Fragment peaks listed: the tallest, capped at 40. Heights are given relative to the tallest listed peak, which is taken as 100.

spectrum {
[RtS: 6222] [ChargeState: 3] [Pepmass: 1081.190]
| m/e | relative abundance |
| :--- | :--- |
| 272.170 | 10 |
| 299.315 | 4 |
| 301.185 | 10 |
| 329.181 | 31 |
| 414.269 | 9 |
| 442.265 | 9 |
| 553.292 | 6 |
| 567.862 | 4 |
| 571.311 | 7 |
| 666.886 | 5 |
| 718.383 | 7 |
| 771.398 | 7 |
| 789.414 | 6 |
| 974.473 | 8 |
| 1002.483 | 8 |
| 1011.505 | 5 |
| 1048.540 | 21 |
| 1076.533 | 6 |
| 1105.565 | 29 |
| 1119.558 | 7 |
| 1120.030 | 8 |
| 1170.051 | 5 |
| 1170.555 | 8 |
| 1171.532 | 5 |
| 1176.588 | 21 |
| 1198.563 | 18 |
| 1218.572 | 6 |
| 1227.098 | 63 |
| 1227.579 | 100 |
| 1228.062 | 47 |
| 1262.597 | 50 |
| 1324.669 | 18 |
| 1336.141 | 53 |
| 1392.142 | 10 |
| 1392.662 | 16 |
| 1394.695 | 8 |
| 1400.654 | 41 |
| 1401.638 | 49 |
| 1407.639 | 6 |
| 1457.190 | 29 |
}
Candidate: GSALLEFAGGTSFGSEHQAAFAGPSGAYREGVL [90%]
Modifications: none
Theoretical neutral mass: 3240.5476 Da
Share of listed intensity explained: 61%
Bond coverage: 12 of 32
Protein match: Zinc finger protein 316 (ZNF316, A6NFI3)
Protein's organism: Homo sapiens
Precursor neutral mass: 3240.548 Da
Fragment assignments: 1048.540 = y10, 1105.565 = y11, 553.292 = y11 2+, 1176.588 = y12, 1394.695 = y14, 1002.483 = y20 2+, 1170.051 = y23 2+, 1198.563 = y24 2+, 1227.098 = y25 2+, 1262.597 = y26 2+, 1336.141 = y27 2+, 1400.654 = y28 2+, 1457.190 = y29 2+, 329.181 = b4, 442.265 = b5, 571.311 = b6, 718.383 = b7, 789.414 = b8, 1218.572 = y25-NH3 2+, 1392.142 = y28-NH3 2+, 771.398 = b8-H2O, 301.185 = a4, 414.269 = a5, 1170.555 = y23 2+ iso1

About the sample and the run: Origin (species): Homo sapiens. Recorded for this sample: strain: U2OS; extract: His10-SUMO-2 conjugate purification (denaturing). Method used for fragmentation: HCD.